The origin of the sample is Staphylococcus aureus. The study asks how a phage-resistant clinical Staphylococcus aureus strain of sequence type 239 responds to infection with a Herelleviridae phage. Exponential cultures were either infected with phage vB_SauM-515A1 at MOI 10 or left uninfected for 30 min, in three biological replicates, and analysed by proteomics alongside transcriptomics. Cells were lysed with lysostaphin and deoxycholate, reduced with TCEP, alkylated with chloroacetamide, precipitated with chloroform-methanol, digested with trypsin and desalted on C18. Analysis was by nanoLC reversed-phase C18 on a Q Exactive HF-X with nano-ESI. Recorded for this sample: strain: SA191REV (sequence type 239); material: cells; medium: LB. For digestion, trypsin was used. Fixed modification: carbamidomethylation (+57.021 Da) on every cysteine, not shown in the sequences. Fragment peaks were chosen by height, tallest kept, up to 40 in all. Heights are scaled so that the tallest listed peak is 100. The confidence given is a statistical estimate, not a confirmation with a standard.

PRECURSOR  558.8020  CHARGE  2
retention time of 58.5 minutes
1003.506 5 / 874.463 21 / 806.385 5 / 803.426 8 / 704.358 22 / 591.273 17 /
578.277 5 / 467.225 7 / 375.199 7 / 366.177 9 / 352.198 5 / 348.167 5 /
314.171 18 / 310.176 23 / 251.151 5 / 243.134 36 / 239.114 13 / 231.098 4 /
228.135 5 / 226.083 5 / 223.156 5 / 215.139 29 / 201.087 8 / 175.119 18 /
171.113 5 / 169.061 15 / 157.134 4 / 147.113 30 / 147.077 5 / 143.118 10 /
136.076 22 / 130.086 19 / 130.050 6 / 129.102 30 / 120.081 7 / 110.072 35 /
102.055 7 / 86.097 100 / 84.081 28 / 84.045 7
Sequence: IEAVLSEAER
Assignment confidence: 90%
Mods: none
Matched intensity: 52%
Bonds covered: 7 of 9
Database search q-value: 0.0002
Residues the ladder does not order: S6-E7, A8-E9
Identified fragments: 84.045 (imm. E-H2O), 86.097 (imm. L/I), 102.055 (imm. E), 143.118 (internal AV-CO), 171.113 (internal AV), 175.119 (y1), 201.087 (internal EA), 215.139 (a2), 243.134 (b2), 314.171 (b3), 375.199 (y3), 591.273 (y5), 704.358 (y6), 803.426 (y7), 874.463 (y8), 1003.506 (y9)